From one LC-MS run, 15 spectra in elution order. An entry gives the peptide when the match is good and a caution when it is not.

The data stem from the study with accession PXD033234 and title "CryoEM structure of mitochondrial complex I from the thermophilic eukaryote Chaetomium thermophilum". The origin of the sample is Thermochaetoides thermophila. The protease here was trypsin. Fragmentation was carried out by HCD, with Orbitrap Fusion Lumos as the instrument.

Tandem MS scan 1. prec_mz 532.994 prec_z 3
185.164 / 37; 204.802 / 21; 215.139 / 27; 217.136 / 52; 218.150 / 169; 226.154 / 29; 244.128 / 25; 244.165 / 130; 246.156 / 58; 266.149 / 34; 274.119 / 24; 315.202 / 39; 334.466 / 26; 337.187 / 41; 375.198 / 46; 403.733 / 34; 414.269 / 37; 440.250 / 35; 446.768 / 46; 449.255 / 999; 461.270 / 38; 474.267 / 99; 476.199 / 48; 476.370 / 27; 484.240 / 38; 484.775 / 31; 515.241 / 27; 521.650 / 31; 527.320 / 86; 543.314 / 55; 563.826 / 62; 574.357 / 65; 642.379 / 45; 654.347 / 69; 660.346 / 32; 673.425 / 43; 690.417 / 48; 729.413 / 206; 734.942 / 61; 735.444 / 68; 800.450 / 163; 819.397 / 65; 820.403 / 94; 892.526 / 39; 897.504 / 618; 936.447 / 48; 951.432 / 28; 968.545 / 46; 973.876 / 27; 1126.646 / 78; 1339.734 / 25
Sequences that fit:
  KTLKPVEQVLKDAK: 90%
Peaks accounted for: {"y2": 218.15, "y4": 461.27, "precursor-17^3": 527.32, "y10^2": 563.83, "y5": 574.36, "y6": 673.43, "b12^2": 690.42, "y13^2": 734.94, "y13^2 M+1": 735.44, "y10": 1126.65}
Apparently also in the isolation window: IVQHTNGDAWVEAR (3+, m/z 532.60): y2 246.16, y3 375.20, y4 474.27, y5 660.35, b9 936.45

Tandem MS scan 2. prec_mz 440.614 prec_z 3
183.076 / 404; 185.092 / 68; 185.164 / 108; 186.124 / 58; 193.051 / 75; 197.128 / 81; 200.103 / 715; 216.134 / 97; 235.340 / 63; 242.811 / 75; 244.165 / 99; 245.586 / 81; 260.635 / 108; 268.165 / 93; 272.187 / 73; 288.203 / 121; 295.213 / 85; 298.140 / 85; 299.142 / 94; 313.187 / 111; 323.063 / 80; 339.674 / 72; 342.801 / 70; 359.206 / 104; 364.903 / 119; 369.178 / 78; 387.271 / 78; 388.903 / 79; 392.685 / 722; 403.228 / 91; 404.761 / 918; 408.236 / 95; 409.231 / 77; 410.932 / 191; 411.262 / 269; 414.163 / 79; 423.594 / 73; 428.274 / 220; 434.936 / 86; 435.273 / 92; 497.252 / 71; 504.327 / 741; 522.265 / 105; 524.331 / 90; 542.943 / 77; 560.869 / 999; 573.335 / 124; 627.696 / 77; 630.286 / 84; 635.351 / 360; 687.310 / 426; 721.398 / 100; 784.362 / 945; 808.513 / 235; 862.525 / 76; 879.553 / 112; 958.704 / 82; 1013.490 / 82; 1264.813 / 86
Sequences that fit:
  AQLKAPGILPRR: 90%
Peaks accounted for: {"b2-17": 183.08, "b2": 200.10, "internal-PGI": 268.17, "b3": 313.19, "y7^2": 404.76, "y3": 428.27, "precursor-17^3": 434.94, "precursor-17^3 M+1": 435.27, "y9^2": 504.33, "y4-17": 524.33, "y10^2": 560.87, "y7": 808.51, "y8-17": 862.53, "y8": 879.55}

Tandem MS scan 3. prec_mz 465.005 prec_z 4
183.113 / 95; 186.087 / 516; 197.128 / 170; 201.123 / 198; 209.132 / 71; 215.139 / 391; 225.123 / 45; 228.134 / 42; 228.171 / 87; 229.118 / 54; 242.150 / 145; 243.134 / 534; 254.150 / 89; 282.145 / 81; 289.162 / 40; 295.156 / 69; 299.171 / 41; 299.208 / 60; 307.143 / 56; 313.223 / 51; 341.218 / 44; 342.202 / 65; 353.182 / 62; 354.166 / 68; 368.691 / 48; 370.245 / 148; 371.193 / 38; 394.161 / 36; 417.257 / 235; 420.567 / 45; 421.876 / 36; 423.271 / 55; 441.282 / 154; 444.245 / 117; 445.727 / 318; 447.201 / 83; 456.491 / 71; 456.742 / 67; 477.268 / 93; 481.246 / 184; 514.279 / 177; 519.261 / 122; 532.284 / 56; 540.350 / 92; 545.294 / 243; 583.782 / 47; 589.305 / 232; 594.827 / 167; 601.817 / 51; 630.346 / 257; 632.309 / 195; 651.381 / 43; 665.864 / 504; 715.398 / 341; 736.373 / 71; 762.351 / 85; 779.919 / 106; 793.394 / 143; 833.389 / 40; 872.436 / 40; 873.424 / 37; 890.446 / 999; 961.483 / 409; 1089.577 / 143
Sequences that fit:
  GQLEVAAVKAPGFGDNRK: 99%
Peaks accounted for: {"b2": 186.09, "internal-EV-28": 201.12, "y3^2": 209.13, "internal-LE-28": 215.14, "internal-LE-18": 225.12, "internal-VK": 228.17, "internal-EV": 229.12, "internal-QL": 242.15, "internal-LE": 243.13, "b3-17": 282.15, "y5^2": 295.16, "b3": 299.17, "internal-AVK": 299.21, "internal-VAAV": 341.22, "internal-LEV": 342.20, "internal-QLE-18": 353.18, "y6^2": 368.69, "internal-AAVK": 370.25, "internal-QLE": 371.19, "y3": 417.26, "y12^3": 420.57, "y13^3": 444.25, "y8^2": 445.73, "y14^3": 477.27, "y9^2": 481.25, "y4": 532.28, "y10^2": 545.29, "y5": 589.31, "y11^2": 594.83, "y12^2": 630.35, "y13^2": 665.86, "y14^2": 715.40, "y6": 736.37, "y15^2": 779.92, "y7": 793.39, "y8-18": 872.44, "y8-17": 873.42, "y8": 890.45, "y9": 961.48, "y10": 1089.58}

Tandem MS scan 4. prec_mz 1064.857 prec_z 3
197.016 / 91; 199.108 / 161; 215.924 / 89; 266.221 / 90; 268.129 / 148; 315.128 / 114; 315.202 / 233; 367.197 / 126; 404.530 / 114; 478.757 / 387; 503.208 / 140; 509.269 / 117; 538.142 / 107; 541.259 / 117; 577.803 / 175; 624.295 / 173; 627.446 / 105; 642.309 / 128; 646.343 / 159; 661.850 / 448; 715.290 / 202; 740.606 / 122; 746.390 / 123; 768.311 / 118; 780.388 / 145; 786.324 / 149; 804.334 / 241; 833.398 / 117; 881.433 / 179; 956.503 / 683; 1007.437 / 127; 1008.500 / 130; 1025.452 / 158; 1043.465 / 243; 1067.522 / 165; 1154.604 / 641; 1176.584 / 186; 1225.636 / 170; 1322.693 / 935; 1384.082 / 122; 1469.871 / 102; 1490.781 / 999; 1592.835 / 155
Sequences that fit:
  STDGAATEAPAAPTSTTATPAPAPTPAAATTEPAK: 90%
Peaks accounted for: {"internal-PT": 199.11, "internal-DGAA": 315.13, "y3": 315.20, "internal-TPAP": 367.20, "y10^2": 478.76, "b6": 503.21, "internal-PTPAAA": 509.27, "y12^2": 577.80, "y6": 646.34, "y14^2": 661.85, "b8-18": 715.29, "b9-18": 786.32, "b9": 804.33, "y10": 956.50, "b12-18": 1025.45, "b12": 1043.47, "y12": 1154.60, "y13": 1225.64, "y14": 1322.69, "y16": 1490.78}

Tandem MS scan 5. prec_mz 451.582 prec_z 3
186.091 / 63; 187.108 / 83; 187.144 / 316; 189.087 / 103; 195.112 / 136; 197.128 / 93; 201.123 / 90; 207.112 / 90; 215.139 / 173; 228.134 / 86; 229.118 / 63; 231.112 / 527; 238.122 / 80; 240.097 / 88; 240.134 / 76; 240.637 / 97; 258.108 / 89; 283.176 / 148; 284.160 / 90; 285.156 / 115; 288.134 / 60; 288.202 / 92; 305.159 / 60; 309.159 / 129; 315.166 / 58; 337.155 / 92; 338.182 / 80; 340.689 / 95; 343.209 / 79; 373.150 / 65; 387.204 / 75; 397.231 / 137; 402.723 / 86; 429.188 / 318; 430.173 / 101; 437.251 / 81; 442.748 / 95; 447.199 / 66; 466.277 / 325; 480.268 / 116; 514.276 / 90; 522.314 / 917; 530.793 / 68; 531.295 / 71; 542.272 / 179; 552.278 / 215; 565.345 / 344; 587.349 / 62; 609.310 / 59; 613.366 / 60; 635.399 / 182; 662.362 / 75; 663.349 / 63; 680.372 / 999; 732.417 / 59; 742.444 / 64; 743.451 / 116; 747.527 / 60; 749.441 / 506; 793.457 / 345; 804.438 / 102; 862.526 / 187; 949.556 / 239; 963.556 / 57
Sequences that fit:
  QFNGLIDVYRK: 99%
Peaks accounted for: {"y4^2": 283.18, "internal-NGL": 285.16, "y5^2": 340.69, "b3-17": 373.15, "y6^2": 397.23, "b4-18": 429.19, "b4-17": 430.17, "b4": 447.20, "y3": 466.28, "y9-17^2": 530.79, "y9-17^2 M+1": 531.30, "b5-18": 542.27, "y4": 565.35, "y5-18": 662.36, "y5-17": 663.35, "y5": 680.37, "y6": 793.46, "y8": 963.56}
Apparently also in the isolation window: ITSTSLNLPHLR (3+, m/z 451.26): b2 215.14, y2 288.20, y4 522.31, y5 635.40, y6 749.44, y7 862.53, y8 949.56

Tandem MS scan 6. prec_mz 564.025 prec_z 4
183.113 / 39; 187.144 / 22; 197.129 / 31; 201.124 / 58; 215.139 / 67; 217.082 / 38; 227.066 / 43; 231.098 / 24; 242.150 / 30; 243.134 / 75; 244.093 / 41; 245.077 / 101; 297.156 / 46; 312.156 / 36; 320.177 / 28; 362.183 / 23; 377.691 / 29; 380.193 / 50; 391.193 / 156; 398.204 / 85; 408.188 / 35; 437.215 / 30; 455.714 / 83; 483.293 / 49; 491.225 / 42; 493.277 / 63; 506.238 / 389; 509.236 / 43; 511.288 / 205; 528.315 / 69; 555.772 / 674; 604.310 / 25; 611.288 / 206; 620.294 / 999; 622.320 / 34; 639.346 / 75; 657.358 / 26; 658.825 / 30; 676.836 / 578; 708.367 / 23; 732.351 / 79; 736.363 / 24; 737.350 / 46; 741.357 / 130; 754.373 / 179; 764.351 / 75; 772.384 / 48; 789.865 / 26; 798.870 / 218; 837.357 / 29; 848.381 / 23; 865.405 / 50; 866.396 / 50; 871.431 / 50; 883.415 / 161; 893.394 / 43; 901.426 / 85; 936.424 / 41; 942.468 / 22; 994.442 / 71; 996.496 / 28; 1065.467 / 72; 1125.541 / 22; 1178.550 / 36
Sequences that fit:
  EGKTLQDELEVTEGMRFDR: 99%
Peaks accounted for: {"internal-VT-18": 183.11, "internal-TL-28": 187.14, "internal-TL-18": 197.13, "internal-VT": 201.12, "internal-TL": 215.14, "internal-DE-28": 217.08, "internal-DE-18": 227.07, "internal-TE": 231.10, "internal-LQ": 242.15, "internal-EL": 243.13, "internal-QD": 244.09, "internal-DE": 245.08, "b6-18^2": 320.18, "b7-18^2": 377.69, "y6^2": 391.19, "b4-18": 398.20, "y3": 437.22, "y7^2": 455.71, "y8^2": 506.24, "b5-18": 511.29, "y9^2": 555.77, "y10-18^2": 611.29, "y10^2": 620.29, "b6-18": 639.35, "b6": 657.36, "y11^2": 676.84, "y12-18^2": 732.35, "y12^2": 741.36, "b7-18": 754.37, "y6-17": 764.35, "b7": 772.38, "y13-18^2": 789.87, "y13^2": 798.87, "b8-18": 883.42, "y7-17": 893.39, "b8": 901.43, "y8-17": 994.44, "b9-18": 996.50, "b10-18": 1125.54}

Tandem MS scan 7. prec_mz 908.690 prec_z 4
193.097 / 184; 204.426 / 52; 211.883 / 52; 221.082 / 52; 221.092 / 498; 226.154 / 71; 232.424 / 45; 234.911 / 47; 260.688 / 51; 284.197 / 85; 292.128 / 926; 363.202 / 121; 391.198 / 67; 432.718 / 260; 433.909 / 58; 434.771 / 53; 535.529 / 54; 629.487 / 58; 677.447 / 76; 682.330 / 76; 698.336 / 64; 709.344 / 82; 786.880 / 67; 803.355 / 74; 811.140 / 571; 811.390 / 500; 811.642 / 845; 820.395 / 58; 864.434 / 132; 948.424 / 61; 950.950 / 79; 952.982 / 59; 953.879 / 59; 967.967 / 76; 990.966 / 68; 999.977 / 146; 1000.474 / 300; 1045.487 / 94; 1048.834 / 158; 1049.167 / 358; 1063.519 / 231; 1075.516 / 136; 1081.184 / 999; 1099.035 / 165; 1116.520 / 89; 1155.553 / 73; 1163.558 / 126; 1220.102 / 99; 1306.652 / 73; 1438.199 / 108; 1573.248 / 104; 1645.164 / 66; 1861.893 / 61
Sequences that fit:
  GYAVPPGDTYTAIEAPKGEMGVYVVSDGSERPYR: 90%
Peaks accounted for: {"a2": 193.10, "b2": 221.09, "internal-PK": 226.15, "b3": 292.13, "a4": 363.20, "b4": 391.20, "y7^2": 432.72, "y19^3": 709.34, "y7": 864.43, "y17^2": 950.95, "y29^3": 1048.83, "y29^3 M+1": 1049.17, "y19^2": 1063.52, "y30^3": 1081.18, "y20^2": 1099.04, "y21^2": 1163.56, "y22^2": 1220.10, "y26^2": 1438.20}

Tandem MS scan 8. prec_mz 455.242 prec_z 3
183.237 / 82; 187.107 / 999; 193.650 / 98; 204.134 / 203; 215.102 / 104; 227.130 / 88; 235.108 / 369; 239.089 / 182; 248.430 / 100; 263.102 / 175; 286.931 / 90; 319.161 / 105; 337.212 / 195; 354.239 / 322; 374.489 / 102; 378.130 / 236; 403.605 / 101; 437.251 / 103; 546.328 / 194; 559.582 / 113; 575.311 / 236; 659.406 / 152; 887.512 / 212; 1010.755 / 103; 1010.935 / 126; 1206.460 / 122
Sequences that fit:
  DVDFDLIKVDGK: 99%
Peaks accounted for: {"a2": 187.11, "y2": 204.13, "b2": 215.10, "internal-DF-28": 235.11, "internal-DF": 263.10, "y3": 319.16, "internal-DFD": 378.13, "y5": 546.33, "y10^2": 575.31, "y6": 659.41, "y8": 887.51}

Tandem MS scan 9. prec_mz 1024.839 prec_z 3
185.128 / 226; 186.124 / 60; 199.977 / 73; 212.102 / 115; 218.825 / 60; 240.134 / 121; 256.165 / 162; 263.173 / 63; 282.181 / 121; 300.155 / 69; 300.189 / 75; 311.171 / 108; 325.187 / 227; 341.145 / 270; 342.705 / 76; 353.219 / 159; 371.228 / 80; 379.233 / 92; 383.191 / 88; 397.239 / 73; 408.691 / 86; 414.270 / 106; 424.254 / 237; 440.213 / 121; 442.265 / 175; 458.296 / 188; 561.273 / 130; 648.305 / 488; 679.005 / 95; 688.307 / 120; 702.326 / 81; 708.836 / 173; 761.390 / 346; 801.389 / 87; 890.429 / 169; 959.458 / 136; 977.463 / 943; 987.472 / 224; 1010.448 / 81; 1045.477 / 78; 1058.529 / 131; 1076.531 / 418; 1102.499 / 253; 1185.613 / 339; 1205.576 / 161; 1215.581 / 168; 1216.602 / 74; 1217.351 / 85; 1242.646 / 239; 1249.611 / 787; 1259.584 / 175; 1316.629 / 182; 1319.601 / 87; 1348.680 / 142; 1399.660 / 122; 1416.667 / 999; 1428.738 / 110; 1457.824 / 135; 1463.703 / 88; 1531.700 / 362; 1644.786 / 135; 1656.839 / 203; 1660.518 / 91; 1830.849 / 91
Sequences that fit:
  LAASVLGC[Carbamidomethyl]GEGKVWLDPNEVSEISNANSR: 99%
Peaks accounted for: {"b2": 185.13, "internal-GK": 186.12, "internal-PN": 212.10, "b3": 256.17, "internal-SVL-18": 282.18, "internal-SVL": 300.19, "b4-18": 325.19, "internal-PNE": 341.15, "internal-ASVL": 371.23, "a5": 414.27, "b5-18": 424.25, "internal-LDPN": 440.21, "b5": 442.27, "y5": 561.27, "y6": 648.31, "y13^2": 708.84, "y7": 761.39, "y8": 890.43, "y9-18": 959.46, "y9": 977.46, "y10-18": 1058.53, "y10": 1076.53, "y11": 1205.58, "b13": 1242.65, "y23^2": 1259.58, "y13": 1416.67, "b14": 1428.74, "y14": 1531.70, "y15": 1644.79, "b16": 1656.84, "y16": 1830.85}
Apparently also in the isolation window: IDATANDVPDDIM[Oxidation]GFPTIK (2+, m/z 1025.00): b3 300.16, y4 458.30, y11 1249.61, y12 1348.68, y13 1463.70

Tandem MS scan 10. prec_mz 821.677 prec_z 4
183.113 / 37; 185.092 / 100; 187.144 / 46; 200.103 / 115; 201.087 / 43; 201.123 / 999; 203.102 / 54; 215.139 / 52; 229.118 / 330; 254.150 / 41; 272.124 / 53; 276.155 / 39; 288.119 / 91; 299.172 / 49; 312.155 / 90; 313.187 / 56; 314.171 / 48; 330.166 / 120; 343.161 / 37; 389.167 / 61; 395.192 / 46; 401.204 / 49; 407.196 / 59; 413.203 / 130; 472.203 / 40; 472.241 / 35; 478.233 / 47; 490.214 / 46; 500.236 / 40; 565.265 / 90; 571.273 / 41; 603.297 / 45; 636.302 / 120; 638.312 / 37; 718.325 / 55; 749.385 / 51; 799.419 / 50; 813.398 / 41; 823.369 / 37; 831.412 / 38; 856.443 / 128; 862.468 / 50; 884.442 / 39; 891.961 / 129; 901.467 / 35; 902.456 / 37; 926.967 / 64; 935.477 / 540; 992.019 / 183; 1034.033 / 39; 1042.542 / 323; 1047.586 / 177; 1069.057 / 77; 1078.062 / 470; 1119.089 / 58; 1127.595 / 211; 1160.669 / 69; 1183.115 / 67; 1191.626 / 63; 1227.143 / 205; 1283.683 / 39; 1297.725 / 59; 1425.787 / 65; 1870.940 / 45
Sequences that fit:
  DITTSAEIAQVATISANGDQHIGKLIASAMEK: 99%
Peaks accounted for: {"internal-TT-18": 185.09, "internal-IT-28": 187.14, "internal-AQ": 200.10, "internal-AE": 201.09, "a2": 201.12, "internal-TT": 203.10, "internal-IT": 215.14, "b2": 229.12, "y2": 276.16, "internal-SAE": 288.12, "internal-AQV": 299.17, "b3-18": 312.16, "internal-IAQ": 313.19, "internal-AEI": 314.17, "b3": 330.17, "internal-TSAE": 389.17, "internal-SAEI": 401.20, "y3": 407.20, "b4-18": 413.20, "y4": 478.23, "b5-18": 500.24, "y5": 565.27, "b6-18": 571.27, "y6": 636.30, "b7": 718.33, "y7": 749.39, "y15^2": 799.42, "b8-18": 813.40, "b8": 831.41, "y16^2": 856.44, "y8": 862.47, "b9-18": 884.44, "y17^2": 891.96, "y18-17^2": 926.97, "y18^2": 935.48, "y19^2": 992.02, "y20-17^2": 1034.03, "y20^2": 1042.54, "y10": 1047.59, "y21-18^2": 1069.06, "y21^2": 1078.06, "y22-17^2": 1119.09, "y22^2": 1127.60, "y11": 1160.67, "y23-17^2": 1183.12, "y23^2": 1191.63, "y24^2": 1227.14, "y25^2": 1283.68, "y12": 1297.73, "y13": 1425.79}

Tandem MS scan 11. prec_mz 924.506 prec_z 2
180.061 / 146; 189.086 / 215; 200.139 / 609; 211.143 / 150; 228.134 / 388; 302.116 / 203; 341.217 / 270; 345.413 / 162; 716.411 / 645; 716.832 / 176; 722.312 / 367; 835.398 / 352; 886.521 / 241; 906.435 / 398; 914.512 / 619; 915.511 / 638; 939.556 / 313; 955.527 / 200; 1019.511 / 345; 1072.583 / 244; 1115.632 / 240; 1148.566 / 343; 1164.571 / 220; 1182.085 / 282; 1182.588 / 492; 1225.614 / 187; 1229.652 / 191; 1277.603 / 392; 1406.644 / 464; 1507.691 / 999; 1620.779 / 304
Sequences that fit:
  FATASALAASAVAPLLM[Oxidation]AR: 60%
Peaks accounted for: {"y6": 716.41, "y8": 886.52, "precursor-18^2": 915.51, "y11": 1115.63, "b14": 1229.65}

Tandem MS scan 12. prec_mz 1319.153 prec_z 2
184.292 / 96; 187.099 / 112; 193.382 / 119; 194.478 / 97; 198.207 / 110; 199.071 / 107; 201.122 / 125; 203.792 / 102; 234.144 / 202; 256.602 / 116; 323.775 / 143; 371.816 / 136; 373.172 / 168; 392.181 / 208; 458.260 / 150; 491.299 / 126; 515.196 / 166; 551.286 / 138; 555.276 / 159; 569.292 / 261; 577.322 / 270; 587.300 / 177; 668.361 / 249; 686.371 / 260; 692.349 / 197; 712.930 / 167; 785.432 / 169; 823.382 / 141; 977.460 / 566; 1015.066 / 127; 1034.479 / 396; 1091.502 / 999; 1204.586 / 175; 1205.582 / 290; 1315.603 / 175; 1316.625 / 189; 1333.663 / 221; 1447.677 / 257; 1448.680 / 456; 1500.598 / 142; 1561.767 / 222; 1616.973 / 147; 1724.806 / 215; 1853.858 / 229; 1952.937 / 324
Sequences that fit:
  LGSEVTVVEYLDQIGGPGMDTEISK: 99%
Peaks accounted for: {"internal-VT": 201.12, "y2": 234.14, "internal-GSEV": 373.17, "internal-VEY": 392.18, "y4-18": 458.26, "b6-18": 569.29, "y5": 577.32, "b6": 587.30, "b7-18": 668.36, "b7": 686.37, "y6": 692.35, "b8": 785.43, "y7": 823.38, "y9": 977.46, "y10": 1034.48, "y11": 1091.50, "y12": 1204.59, "y13-17": 1315.60, "y14": 1447.68}

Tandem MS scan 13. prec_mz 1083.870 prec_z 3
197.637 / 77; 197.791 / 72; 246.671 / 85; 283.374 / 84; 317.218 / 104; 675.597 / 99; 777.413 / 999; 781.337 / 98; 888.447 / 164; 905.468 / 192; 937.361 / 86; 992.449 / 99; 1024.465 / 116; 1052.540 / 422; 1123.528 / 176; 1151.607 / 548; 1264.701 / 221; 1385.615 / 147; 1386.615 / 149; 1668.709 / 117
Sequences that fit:
  IGGPDPDETAAVFDLGGGSTQIVFQPSFEGLK: 90%
Peaks accounted for: {"y3": 317.22, "y7": 777.41, "b8": 781.34, "y8-17": 888.45, "y8": 905.47, "b11": 1024.47, "y9": 1052.54, "b12": 1123.53, "y10": 1151.61, "y11": 1264.70, "b14": 1385.62, "b14 M+1": 1386.62}

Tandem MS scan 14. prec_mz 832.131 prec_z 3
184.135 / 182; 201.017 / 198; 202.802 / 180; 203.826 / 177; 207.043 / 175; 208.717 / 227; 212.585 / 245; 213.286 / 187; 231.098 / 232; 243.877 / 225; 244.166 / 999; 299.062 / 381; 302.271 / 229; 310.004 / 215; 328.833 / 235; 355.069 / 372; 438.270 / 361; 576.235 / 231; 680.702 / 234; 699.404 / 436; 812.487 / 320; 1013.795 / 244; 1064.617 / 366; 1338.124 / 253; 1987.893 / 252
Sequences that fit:
  AVGPIPAGSTLVFETELIGIEGVPK: 60%
Peaks accounted for: {"y2": 244.17, "b5": 438.27, "y7": 699.40, "y8": 812.49}

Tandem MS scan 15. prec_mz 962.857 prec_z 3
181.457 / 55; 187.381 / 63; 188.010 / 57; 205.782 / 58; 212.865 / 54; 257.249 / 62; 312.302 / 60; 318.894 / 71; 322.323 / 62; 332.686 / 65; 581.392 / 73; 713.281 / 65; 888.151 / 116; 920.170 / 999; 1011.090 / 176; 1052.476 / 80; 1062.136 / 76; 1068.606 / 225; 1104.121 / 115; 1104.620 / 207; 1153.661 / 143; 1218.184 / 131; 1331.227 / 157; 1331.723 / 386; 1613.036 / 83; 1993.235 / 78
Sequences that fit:
  GAPPEEVADVTIALAALVDDEGRLVIPR: 60%
Peaks accounted for: {"y26^3": 920.17, "y19^2": 1011.09, "y20^2": 1068.61, "y21^2": 1104.12, "y21^2 M+1": 1104.62, "y22^2": 1153.66, "y23^2": 1218.18, "y25^2": 1331.23, "y25^2 M+1": 1331.72}